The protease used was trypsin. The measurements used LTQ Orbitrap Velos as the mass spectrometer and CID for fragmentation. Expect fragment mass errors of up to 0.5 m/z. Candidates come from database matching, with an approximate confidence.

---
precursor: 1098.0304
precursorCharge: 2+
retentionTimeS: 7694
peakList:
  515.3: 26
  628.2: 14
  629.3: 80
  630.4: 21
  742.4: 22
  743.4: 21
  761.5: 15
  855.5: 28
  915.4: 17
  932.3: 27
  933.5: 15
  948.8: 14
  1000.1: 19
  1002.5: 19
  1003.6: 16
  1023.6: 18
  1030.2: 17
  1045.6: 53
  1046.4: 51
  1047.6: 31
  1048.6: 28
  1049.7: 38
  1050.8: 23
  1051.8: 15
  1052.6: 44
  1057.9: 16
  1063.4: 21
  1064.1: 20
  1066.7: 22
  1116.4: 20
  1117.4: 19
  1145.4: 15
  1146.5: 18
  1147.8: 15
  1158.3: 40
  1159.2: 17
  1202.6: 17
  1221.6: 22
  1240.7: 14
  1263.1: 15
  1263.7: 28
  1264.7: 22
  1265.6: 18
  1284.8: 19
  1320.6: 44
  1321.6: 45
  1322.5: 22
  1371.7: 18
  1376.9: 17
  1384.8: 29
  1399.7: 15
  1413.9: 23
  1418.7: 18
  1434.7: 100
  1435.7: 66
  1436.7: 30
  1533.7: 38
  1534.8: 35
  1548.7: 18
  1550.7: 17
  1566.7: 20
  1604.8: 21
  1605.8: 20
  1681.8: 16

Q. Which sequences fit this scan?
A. GDSALFAVNGFNM[Oxidation]LINGGSER[Label:13C(6)15N(4)]
Confidence: very strong

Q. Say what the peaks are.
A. y5+ (515.3), y6+ (629.3), y7+ (742.4), y8+ (855.5), y9+ (1002.5), y11+ (1263.7), y12+ (1320.6), y13+ (1434.7), y14+ (1533.7), y15+ (1604.8), b8+ (761.5), b15+ (1566.7), b10-NH3+ (915.4), b15-H2O+ (1548.7), y6+ isotope (630.4), y9+ isotope (1003.6), y11+ isotope (1264.7), y12+ isotope (1321.6), y13+ isotope (1435.7), y14+ isotope (1534.8), y15+ isotope (1605.8)

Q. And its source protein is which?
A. Microtubule-associated protein 1B (MAP1B, P46821), residues 270 to 290.